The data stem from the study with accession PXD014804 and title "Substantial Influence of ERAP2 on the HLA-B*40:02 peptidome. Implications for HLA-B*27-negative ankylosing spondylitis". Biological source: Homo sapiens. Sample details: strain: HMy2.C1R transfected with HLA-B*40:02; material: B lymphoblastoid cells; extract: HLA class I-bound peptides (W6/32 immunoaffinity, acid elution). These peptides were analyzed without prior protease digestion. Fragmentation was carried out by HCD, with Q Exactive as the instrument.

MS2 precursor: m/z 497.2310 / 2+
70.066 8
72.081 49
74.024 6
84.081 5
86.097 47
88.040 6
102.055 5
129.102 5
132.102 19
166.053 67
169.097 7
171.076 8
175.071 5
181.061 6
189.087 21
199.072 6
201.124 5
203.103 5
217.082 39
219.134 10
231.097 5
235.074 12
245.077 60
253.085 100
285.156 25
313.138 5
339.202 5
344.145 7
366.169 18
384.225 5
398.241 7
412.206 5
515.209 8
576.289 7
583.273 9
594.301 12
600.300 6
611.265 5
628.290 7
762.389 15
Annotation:
y1 +M(+15.99)	166.053
y2 +S	253.085
y3 +I	366.169
b2 +DE	245.077
b3 +V	344.145
b5 +NG	515.209
b6 +L	628.290
y2-CH4SO	189.087
y2-H2O	235.074
b6-NH3	611.265
a1	88.040
a2	217.082
a6	600.300
int(IS)	201.124
int(NGL)	285.156
int(VNGL)	384.225
int(NGLI)	398.241
imm V	72.081
imm L/I	86.097
imm E	102.055
Ranked matches:
1. DEVNGLISM(+15.99), probability 99%
Formula: C40H68N10O17S | Mass error: -1.0 ppm | Matched intensity: 76% | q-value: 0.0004 | Protein: 116 kDa U5 small nuclear ribonucleoprotein component (EFTUD2, Q15029) | Protein positions: 283-291 | Measured neutral mass: 992.447 Da | Order taken from the database: D1-E2, N4-G5